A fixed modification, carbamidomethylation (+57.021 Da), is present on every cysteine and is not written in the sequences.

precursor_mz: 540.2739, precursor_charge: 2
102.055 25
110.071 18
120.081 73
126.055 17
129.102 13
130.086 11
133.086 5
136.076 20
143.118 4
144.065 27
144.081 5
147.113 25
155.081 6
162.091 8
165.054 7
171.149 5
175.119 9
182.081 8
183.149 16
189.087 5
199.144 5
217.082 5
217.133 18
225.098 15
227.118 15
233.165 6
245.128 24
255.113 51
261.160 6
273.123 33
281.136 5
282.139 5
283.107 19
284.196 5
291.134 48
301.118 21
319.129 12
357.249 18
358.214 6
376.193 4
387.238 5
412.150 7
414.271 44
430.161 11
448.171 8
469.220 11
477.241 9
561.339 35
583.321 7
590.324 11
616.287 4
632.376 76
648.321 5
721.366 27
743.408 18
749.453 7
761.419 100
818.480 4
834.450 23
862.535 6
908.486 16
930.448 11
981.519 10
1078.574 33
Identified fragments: y1 +K at 147.113, y3 +PI at 357.249, y4 +G at 414.271, y5 +F at 561.339, y6 +A at 632.376, y7 +E at 761.419, y8 +F at 908.486, b2 +[+42.0106]-EF at 319.129, b3 +E at 448.171, y1-H2O at 129.102, y1-NH3 at 130.086, y7-H2O at 743.408, b2-H2O at 301.118, b3-H2O at 430.161, a1 at 144.065, a2 at 291.134, int(GP) at 155.081, imm. E at 102.055, imm. F at 120.081
Hits:
- [+42.0106]-EFEAFGPIK (85%)
Mods: acetylation on the N-terminus | Calculated monoisotopic mass: 1078.5335 Da | Error: -0.2 ppm | Matched intensity: 53% | Observed mass: 1078.533 Da | Residues the ladder does not order: P7-I8

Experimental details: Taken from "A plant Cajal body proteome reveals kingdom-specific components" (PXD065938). The sample analysed here came from Nicotiana benthamiana. Recorded for this sample: material: leaf nuclear fractions and isolated Cajal bodies; extract: fluorescence-activated sorted nuclei and particles, crosslink reversed; method: label-free, Orbitrap Exploris 480, top20 HCD; pooled peak list. The protein sample was treated with trypsin for digestion. The software merged each recognised isotope cluster into one peak at charge 1.